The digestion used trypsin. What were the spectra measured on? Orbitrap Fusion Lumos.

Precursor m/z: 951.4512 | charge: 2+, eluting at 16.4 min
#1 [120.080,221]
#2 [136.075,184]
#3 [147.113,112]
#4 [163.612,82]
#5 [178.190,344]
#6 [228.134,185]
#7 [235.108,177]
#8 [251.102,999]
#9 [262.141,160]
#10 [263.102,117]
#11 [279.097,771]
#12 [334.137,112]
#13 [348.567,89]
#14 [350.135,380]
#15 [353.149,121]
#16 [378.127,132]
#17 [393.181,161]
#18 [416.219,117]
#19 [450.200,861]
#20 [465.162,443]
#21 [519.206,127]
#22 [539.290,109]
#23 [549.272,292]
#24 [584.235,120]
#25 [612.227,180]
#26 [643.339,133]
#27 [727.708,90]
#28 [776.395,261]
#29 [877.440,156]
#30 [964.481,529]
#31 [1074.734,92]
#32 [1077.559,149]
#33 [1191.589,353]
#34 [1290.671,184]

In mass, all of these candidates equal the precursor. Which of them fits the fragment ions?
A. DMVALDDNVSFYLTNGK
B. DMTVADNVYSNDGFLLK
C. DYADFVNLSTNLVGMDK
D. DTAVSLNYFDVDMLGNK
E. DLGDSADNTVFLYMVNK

Selected: C, DYADFVNLSTNLVGMDK. In terms of matched b and y ions, the counts are 1 for A, 1 for B, 16 for C, 2 for D and 1 for E.

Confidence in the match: 99%
Ions assigned: 120.08: imm(F), 136.08: imm(Y), 147.11: y1+, 228.13: int. NL, 235.11: int. YA, 251.10: a2+, 262.14: y2+, 263.10: int. DF, 279.10: b2+, 334.14: int. ADF, 350.14: b3+, 393.18: y3+, 450.20: y4+, 465.16: b4+, 539.29: y10++, 549.27: y5+, 584.24: a5+, 612.23: b5+, 776.40: y7+, 877.44: y8+, 964.48: y9+, 1077.56: y10+, 1191.59: y11+, 1290.67: y12+